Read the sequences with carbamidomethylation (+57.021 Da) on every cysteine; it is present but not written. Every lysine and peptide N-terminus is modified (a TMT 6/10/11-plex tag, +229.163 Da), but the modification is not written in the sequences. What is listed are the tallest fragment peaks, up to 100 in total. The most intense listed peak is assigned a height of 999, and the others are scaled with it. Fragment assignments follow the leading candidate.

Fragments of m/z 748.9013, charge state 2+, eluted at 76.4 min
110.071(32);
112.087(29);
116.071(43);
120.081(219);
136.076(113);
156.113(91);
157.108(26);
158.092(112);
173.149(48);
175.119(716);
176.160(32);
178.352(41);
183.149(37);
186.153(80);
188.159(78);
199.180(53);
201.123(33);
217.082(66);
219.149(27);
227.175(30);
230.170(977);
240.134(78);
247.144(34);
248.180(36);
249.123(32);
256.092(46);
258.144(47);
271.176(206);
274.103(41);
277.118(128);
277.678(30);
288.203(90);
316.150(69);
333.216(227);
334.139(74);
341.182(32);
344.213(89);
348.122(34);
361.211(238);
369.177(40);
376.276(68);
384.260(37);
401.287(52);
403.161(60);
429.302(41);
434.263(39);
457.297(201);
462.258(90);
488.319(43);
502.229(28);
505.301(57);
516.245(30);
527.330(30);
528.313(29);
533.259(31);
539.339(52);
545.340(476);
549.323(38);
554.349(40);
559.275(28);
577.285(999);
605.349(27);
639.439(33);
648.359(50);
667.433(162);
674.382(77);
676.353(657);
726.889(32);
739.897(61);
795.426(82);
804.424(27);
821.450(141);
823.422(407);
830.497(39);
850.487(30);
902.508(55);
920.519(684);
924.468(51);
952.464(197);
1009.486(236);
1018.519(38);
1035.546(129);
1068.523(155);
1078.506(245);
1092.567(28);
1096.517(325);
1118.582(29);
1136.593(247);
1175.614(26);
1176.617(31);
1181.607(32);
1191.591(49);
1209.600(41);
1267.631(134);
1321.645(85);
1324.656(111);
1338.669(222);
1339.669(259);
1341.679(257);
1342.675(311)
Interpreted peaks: immonium R-NH3 at 112.087; immonium F at 120.081; y(1)-H2O at 157.108; y(1)-NH3 at 158.092; y(1) at 175.119; internal II-CO at 199.180; internal SI at 201.123; internal TD at 217.082; internal VF-CO at 219.149; internal II at 227.175; tag ion at 230.170; internal GSI-H2O at 240.134; internal VF at 247.144; internal FE-CO at 249.123; internal EGS-H2O at 256.092; internal GSI at 258.144; y(2)-NH3 at 271.176; internal EGS at 274.103; internal FE at 277.118; y(2) at 288.203; internal TDV at 316.150; a(1) at 333.216; internal FEG at 334.139; b(1) at 361.211; y(3)-NH3 at 384.260; y(3) at 401.287; a(2) at 434.263; b(2) at 462.258; y(4) at 488.319; y(5)-H2O at 527.330; y(5)-NH3 at 528.313; y(5) at 545.340; b(3)-H2O at 559.275; b(3) at 577.285; a(4) at 648.359; y(6) at 674.382; b(4) at 676.353; precursor-H2O++ at 739.897; a(5) at 795.426; y(7)-NH3 at 804.424; y(7) at 821.450; b(5) at 823.422; y(8)-H2O at 902.508; y(8) at 920.519; a(6) at 924.468; b(6) at 952.464; b(7) at 1009.486; y(9)-NH3 at 1018.519; y(9) at 1035.546; a(8) at 1068.523; b(8)-H2O at 1078.506; b(8) at 1096.517; y(10)-H2O at 1118.582; y(10) at 1136.593; a(9) at 1181.607; b(9)-H2O at 1191.591; b(9) at 1209.600
First choice: MTDVFEGSIIR, very high
PTMs: only the fixed ones; Precursor mass error: -1.8 ppm

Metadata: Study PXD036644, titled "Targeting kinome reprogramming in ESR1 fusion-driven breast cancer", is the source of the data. Species in the dataset: Homo sapiens and Mus musculus. Digestion was done with trypsin. Instrument and fragmentation method: LTQ Orbitrap, HCD.